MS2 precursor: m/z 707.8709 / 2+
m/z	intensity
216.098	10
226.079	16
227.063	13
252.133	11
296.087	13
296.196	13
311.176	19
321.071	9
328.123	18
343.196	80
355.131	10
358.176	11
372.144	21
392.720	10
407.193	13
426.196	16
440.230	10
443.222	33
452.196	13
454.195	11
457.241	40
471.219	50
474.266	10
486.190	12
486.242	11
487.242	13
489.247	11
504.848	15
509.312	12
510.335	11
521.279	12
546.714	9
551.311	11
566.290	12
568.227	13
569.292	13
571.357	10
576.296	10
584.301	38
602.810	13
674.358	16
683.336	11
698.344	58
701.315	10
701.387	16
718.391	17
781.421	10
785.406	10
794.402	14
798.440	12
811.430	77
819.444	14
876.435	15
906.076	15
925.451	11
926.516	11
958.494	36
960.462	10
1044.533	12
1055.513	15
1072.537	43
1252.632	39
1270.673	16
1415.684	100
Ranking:
1. NQEVLNIFNPVQ 0.99
Mods: none
Monoisotopic mass: 1413.7252 Da
Precursor error: +1.4 ppm
Bonds covered: 6 of 11
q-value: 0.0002
Precursor neutral mass: 1413.727 Da
Specificity: one end was not made by the enzyme
Explained peaks: {"343.196": "y3", "457.241": "y4", "471.219": "b4", "584.301": "b5", "698.344": "b6", "811.430": "b7", "958.494": "b8", "1072.537": "b9", "226.079": "b2-NH3", "454.195": "b4-NH3", "566.290": "b5-H2O", "794.402": "b7-NH3", "1055.513": "b9-NH3", "443.222": "a4", "489.247": "int NIFN"}

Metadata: Biological source: Caulobacter vibrioides NA1000. Conditions of this sample: strain: NA1000; material: whole cells. The proteins underwent trypsin digestion. Instrument of acquisition: timsTOF Pro.